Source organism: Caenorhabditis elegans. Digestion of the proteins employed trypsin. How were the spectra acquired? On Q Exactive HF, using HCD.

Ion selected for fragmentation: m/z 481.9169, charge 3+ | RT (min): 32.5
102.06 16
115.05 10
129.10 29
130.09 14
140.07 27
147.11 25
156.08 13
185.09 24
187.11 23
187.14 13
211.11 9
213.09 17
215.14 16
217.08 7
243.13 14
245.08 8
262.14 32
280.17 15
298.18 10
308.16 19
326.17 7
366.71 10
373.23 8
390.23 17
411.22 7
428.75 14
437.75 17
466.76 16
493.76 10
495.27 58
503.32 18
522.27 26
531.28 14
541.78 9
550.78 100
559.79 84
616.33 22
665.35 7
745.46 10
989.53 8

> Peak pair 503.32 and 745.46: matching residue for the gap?
Difference 242.14, in line with lysine (K) with a diglycine remnant of ubiquitin (residue mass 242.14).

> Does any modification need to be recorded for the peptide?
Yes, it has cyclisation to pyroglutamate on the N-terminus and a diglycine remnant of ubiquitin on K7.

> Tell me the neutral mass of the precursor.
1442.729 Da. Working: subtract the proton mass 1.00728 from the m/z, then multiply by 3.

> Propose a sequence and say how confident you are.
[-17.0265]-QTIEDEK[+114.0429]LKDK (0.99)

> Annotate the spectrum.
102.06 -> immonium E, 129.10 -> y1-H2O, 130.09 -> y1-NH3, 147.11 -> y1, 185.09 -> a2, 187.11 -> y3-NH3(2+), 187.14 -> int(TI-CO), 213.09 -> b2, 215.14 -> int(TI), 217.08 -> int(ED-CO), 243.13 -> int(IE), 245.08 -> int(ED), 262.14 -> y2, 298.18 -> a3, 308.16 -> b3-H2O, 326.17 -> b3, 373.23 -> y5(2+), 390.23 -> y3, 411.22 -> y9(3+), 428.75 -> y6-H2O(2+), 437.75 -> y6(2+), 495.27 -> y7(2+), 503.32 -> y4, 550.78 -> y8-H2O(2+), 559.79 -> y8(2+), 616.33 -> y9(2+), 745.46 -> y5, 989.53 -> y7